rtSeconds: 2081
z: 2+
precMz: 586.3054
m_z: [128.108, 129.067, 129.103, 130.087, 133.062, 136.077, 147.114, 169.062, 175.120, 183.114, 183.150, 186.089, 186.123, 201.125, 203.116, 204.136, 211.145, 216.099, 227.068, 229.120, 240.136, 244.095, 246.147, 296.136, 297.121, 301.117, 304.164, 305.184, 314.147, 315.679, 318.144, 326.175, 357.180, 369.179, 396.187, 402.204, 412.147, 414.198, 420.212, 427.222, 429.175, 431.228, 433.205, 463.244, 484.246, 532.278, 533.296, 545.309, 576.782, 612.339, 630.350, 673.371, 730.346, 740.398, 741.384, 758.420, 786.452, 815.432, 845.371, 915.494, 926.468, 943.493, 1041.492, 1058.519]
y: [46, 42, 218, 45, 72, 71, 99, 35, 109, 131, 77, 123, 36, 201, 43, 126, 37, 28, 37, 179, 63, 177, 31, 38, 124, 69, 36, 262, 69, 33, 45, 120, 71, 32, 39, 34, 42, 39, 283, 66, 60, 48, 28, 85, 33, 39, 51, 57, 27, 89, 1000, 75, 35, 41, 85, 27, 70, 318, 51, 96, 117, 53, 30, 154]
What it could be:
1. IDQGQPIDTGK [firm]
Elemental formula: C49H82N14O19 | Error: +7.0 ppm | Explained intensity: 75% | Observed mass: 1170.596 Da | Residues the ladder does not order: none
Ions assigned:
y1-H2O 129.103
y1-NH3 130.087
y1 147.114
int PI-CO 183.150
int QG 186.089
y2-H2O 186.123
a2 201.125
y2 204.136
int PI 211.145
int DQ-CO 216.099
b2 229.120
int DQ 244.095
int DQG 301.117
y3 305.184
int QGQ 314.147
y6++ 315.679
int PID 326.175
b3 357.180
b4-H2O 396.187
y4-H2O 402.204
b4 414.198
y4 420.212
int PIDT 427.222
int DQGQ 429.175
y9-H2O++ 463.244
int PIDTG 484.246
y5 533.296
y6-H2O 612.339
y6 630.350
y7-H2O 740.398
y7-NH3 741.384
y8 815.432
y9-NH3 926.468
y9 943.493
y10-NH3 1041.492
y10 1058.519

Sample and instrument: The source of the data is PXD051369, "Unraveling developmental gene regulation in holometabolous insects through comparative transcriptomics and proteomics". Species sampled: Bombyx mori. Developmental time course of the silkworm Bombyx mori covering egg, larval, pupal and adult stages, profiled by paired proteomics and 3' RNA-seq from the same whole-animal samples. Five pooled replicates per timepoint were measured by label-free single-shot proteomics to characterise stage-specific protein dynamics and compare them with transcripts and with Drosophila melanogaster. The sample: material: whole animal; time: egg, freshly laid (white); stage: egg. Proteolytic enzyme: trypsin. Spectra were recorded on Orbitrap Exploris 480 using HCD fragmentation.